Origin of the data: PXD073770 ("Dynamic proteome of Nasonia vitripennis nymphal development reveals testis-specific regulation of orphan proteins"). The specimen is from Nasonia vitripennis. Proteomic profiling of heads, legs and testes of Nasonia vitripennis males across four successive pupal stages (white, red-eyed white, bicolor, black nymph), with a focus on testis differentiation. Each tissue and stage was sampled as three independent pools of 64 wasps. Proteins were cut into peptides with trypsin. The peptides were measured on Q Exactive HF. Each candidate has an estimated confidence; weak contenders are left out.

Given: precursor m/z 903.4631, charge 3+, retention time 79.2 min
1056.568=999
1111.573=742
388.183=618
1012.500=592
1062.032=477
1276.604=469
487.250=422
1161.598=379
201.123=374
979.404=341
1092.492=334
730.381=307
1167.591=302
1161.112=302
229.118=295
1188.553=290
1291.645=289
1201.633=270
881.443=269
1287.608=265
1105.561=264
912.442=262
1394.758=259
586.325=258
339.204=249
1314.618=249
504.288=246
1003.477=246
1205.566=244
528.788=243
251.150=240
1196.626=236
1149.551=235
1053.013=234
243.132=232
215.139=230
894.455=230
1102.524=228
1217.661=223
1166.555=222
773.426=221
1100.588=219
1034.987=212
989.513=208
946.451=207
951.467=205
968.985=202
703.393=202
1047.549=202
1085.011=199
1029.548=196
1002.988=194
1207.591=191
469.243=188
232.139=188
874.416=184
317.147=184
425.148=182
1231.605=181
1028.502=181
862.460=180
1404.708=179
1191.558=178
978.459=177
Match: TSQAVVVSLYEDPIQPQQAASVVEK + a sodium ion in place of a proton (+21.982 Da) (site open) [40%]
Observed mass: 2707.367 Da
Peak annotations:
703.393  y7
1056.568  y10 +PQQ
528.788  y10++
1394.758  y13 +PIQ
912.442  y16++ +YED(+21.98)
968.985  y17++ +L
1012.500  y18++ +S
1062.032  y19++ +V
1111.573  y20++ +V
1161.112  y21++ +V
1196.626  y22++ +A
317.147  b3 +TSQ
388.183  b4 +A
487.250  b5 +V
586.325  b6 +V
1314.618  b12
1167.591  y11-NH3
469.243  b5-H2O
201.123  int(SL)
229.118  int(VE)
339.204  int(PIQ)